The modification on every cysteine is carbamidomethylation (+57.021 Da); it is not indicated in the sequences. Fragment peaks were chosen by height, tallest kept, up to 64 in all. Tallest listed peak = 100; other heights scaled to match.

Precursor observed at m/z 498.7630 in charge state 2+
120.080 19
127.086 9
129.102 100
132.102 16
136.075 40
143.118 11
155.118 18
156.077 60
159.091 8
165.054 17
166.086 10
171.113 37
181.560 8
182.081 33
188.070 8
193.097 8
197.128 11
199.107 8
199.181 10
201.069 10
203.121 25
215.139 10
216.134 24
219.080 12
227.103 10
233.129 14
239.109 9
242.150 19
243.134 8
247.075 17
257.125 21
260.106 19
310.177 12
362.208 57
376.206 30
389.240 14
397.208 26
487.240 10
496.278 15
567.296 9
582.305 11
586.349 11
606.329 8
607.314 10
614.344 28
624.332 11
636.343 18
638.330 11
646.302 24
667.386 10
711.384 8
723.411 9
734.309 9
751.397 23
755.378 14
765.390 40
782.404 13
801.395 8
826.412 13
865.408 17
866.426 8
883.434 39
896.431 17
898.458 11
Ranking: {"LGAMQVSKY": "99%"}
PTMs: none
Formula: C44H73N11O13S
Calculated monoisotopic mass: 995.5110 Da
Backbone bonds with an ion: 8 of 8
Precursor neutral mass: 995.511 Da
Stretches of unproven order: none
Peaks accounted for: {"136.075": "immonium Y", "883.434": "y(8)", "171.113": "b(2)", "182.081": "y(1)", "397.208": "y(3)", "242.150": "b(3)", "260.106": "int(GAM)", "496.278": "y(4)", "755.378": "y(6)", "826.412": "y(7)", "310.177": "y(2)", "582.305": "b(6)-H2O", "143.118": "a(2)", "624.332": "y(5)", "607.314": "y(5)-NH3", "606.329": "y(5)-H2O"}

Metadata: Sample species: Homo sapiens. Proteins were subjected to digestion with chymotrypsin. The peptide ions were fragmented by HCD; the mass spectrometer was Orbitrap Eclipse.